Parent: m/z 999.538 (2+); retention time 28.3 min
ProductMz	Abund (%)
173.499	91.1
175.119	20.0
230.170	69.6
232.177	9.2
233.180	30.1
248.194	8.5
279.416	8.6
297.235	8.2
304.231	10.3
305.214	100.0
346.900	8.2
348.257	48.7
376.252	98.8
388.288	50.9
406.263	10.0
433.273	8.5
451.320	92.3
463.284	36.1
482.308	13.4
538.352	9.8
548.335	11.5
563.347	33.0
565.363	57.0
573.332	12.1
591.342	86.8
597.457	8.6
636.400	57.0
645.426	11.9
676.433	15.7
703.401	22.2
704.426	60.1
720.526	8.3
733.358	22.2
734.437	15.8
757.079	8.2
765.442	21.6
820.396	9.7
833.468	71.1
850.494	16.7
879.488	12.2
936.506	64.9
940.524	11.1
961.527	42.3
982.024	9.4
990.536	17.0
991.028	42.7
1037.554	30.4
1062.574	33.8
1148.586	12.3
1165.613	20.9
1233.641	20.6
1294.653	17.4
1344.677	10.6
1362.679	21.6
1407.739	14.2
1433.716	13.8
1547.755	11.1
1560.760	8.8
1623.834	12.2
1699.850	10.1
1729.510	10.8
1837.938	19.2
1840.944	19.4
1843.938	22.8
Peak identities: whole tag at 305.214 | b1+ at 376.252 | y1+ at 451.320 | b3+ at 591.342 | b5+ at 833.468 | y6+ at 936.506 | b4+ at 704.426 | y2+ at 565.363 | y3+ at 636.400 | a1+ at 348.257 | p-NH3++ at 991.028 | b6+ at 961.527 | b2+ at 463.284 | b7+ at 1062.574 | a3+ at 563.347 | y7+ at 1037.554 | y4+ at 765.442 | b10+ at 1362.679 | y8+ at 1165.613 | b9+ at 1233.641 | y9+ at 1294.653 | p-H2O++ at 990.536 | a4+ at 676.433 | y10+ at 1407.739 | b11+ at 1433.716 | y8-NH3+ at 1148.586 | y5+ at 879.488 | b3-H2O+ at 573.332 | y2-NH3+ at 548.335 | b12+ at 1547.755 | b10-H2O+ at 1344.677
Possible sequences: {"[+304.2071]-ASQLEQTGNEANK[+304.2071]": "secure, 99%"}
Mods: a TMTpro tag on the N-terminus and a TMTpro tag on K13; Formula: C71[13C]14H142N20[15N]4O30; Monoisotopic mass: 1997.0675 Da; Bonds covered: 12 of 12

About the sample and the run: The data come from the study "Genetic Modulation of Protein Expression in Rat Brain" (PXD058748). Species sampled: Rattus norvegicus. Digestion protease: trypsin. Spectra were acquired by HCD fragmentation; the instrument was Orbitrap Fusion.